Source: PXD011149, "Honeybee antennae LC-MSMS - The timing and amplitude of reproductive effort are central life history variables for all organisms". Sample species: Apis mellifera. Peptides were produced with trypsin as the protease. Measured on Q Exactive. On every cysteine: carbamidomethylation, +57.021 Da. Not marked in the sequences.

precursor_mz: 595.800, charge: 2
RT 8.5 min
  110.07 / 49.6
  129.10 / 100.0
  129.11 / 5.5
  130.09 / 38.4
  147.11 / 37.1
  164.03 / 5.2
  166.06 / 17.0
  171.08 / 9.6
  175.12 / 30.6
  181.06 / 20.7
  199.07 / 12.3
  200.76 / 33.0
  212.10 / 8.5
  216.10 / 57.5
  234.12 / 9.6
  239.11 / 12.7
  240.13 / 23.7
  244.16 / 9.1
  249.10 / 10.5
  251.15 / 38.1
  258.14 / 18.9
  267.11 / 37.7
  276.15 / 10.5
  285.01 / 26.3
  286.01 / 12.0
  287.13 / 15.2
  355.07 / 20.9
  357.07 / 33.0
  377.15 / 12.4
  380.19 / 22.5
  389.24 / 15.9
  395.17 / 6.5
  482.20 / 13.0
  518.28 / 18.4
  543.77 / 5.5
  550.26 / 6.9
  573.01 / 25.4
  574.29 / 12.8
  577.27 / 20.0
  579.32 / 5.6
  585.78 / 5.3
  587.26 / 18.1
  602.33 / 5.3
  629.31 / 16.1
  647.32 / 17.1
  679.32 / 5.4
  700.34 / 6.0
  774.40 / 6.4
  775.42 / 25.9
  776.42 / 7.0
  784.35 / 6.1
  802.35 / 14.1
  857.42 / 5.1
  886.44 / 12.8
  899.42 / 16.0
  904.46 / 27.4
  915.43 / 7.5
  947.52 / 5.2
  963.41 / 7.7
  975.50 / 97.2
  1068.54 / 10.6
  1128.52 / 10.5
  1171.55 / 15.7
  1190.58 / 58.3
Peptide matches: {"SQAEKEELEK": "high"}
Modified residues: none | Chemical formula: C49H83N13O21 | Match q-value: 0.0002 | From protein: ADP-ribose pyrophosphatase, mitochondrial isoform X1 (LOC727534, A0A7M7MFW1) | Position in protein: 190-199 | Stretches of unproven order: S1-Q2
Fragment ions:
ion	m/z
y1-H2O	129.10
y1-NH3	130.09
y1	147.11
b2-NH3	199.07
b2	216.10
y2-H2O	258.14
y2	276.15
b3	287.13
y3	389.24
y4	518.28
y9-NH3 2+	543.77
y5-H2O	629.31
y5	647.32
y6	775.42
b7-H2O	784.35
b7	802.35
y7-H2O	886.44
y7	904.46
b8	915.43
y8	975.50